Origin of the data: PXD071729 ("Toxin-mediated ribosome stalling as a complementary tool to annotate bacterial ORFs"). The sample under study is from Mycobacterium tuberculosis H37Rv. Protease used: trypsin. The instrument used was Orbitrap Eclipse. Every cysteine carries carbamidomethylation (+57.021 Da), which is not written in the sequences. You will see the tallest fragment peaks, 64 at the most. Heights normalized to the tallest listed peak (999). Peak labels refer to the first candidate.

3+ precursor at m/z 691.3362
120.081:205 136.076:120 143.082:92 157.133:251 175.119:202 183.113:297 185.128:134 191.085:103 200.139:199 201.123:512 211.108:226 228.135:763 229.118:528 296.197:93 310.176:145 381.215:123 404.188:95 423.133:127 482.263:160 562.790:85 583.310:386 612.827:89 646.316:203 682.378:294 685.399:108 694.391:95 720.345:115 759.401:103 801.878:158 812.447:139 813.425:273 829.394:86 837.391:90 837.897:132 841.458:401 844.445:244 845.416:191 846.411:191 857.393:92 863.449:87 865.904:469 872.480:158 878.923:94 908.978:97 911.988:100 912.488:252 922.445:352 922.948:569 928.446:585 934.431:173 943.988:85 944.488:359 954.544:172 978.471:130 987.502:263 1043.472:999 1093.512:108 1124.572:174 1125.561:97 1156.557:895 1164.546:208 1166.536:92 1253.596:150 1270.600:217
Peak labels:
ion	m/z
y1 +R	175.12
y3 +ND	404.19
y5 +LE	646.32
y6 +I	759.40
y7 +L	872.48
y8 +D	987.50
y9 +H	1124.57
y9++	562.79
y12++ +DAE	720.35
y13++ +Y	801.88
y14++ +A	837.39
y15++ +G	865.90
y16++ +L	922.45
b2 +VE	229.12
y15-NH3++	857.39
b2-H2O	211.11
b4-H2O	381.22
a2	201.12
imm(Y)	136.08
y14++ iso1	837.90
y16++ iso1	922.95
Shortlist:
1) VELGAYDAEHDLILENDR [99%]
Theoretical neutral mass: 2070.9858 Da
Precursor error: +0.5 ppm
Intensity explained: 32%
Organism: Mycobacterium tuberculosis